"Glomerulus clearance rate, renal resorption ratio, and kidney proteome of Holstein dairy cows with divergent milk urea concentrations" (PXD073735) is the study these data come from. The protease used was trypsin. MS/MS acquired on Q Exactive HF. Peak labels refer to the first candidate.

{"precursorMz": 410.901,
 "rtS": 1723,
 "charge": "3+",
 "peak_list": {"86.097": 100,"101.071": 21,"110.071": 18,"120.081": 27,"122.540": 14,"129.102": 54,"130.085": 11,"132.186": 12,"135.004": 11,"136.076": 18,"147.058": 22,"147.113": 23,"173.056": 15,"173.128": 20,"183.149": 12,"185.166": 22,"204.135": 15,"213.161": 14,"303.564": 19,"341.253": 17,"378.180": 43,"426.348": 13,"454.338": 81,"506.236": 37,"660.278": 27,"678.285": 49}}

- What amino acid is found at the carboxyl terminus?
  It is lysine (K).

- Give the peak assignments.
  immonium L/I 86.10; y1-18 129.10; y1-17 130.09; y1 147.11; int. GD 173.06; int. LV-28 185.17; y2 204.14; int. LV 213.16; b3 341.25; y3 378.18; b4 454.34; y5 506.24; y7-18 660.28; y7 678.29

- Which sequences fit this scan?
  KLVIVGDGAC[Propionamide]GK (confidence 0.99)

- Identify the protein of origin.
  Transforming protein RhoA (RHOA, P61585), residues 7 to 18 (shared; other genes: 1).

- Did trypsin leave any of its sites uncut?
  1, namely after K1.